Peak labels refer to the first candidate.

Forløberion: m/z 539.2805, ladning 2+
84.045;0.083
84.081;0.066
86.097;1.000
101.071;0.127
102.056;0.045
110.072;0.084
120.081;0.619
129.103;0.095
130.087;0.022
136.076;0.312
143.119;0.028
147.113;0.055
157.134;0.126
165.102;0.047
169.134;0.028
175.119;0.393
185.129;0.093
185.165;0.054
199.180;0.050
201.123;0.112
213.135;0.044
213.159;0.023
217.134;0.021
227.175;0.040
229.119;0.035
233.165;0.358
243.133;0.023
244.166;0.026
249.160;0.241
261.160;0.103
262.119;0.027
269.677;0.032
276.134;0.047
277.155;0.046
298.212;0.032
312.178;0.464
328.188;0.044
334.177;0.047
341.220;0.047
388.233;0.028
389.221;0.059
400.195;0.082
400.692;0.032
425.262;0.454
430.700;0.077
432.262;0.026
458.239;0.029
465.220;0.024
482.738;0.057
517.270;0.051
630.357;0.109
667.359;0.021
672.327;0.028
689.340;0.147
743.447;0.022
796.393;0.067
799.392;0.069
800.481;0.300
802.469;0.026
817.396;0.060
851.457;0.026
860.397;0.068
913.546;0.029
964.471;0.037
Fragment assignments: 175.119 -> y1 +R, 312.178 -> y2 +H, 425.262 -> y3 +L, 269.677 -> y4²⁺ +L, 689.340 -> y5 +C[Trioxidation], 817.396 -> y6 +Q, 964.471 -> y7 +F, 482.738 -> y7²⁺, 261.160 -> b2 +LF, 389.221 -> b3 +Q, 400.692 -> y6-NH3²⁺, 233.165 -> a2, 199.180 -> internal-LL-CO, 227.175 -> internal-LL, 276.134 -> internal-FQ, 84.045 -> imm Q-NH3, 86.097 -> imm L/I, 101.071 -> imm Q, 110.072 -> imm H, 120.081 -> imm F
Ranked matches:
#1 LFQC[Trioxidation]LLHR | high, 90%
Precursor error: +2.5 ppm
Bonds covered: 7 of 7
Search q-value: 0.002

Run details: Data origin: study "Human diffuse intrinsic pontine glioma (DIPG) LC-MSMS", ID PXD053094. Species sampled: Homo sapiens. Sample conditions: material: anti-Flag immunoprecipitate from whole-cell lysate; extract: Flag affinity pull-down, SDS-PAGE gel bands. Digested with trypsin. Recorded with HCD fragmentation (instrument: Q Exactive HF).